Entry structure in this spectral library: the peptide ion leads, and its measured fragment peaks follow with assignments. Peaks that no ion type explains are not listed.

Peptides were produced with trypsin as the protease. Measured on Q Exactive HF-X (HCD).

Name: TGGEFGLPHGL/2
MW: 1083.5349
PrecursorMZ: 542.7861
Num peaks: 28
102.056 29 immonium E
110.073 39 immonium H
115.051 42 GG internal
120.082 281 immonium F
131.083 140 a2
141.067 108 b2-H2O
159.078 999 b2
183.151 30 LP-CO internal
187.074 477 GE internal
198.090 37 b3-H2O
207.126 37 PH-CO internal
211.147 58 LP internal
216.100 241 b3
235.123 166 PH internal
244.096 85 GGE internal
317.148 63 a4
326.186 103 y3
327.134 37 b4-H2O
334.144 33 GEF internal
345.144 125 b4
370.715 41 y7++
405.229 250 y4-H2O
423.240 466 y4
536.327 40 y5
593.349 214 y6
740.418 228 y7
926.482 85 y9
983.507 55 y10
Estimated confidence: highly likely, 90%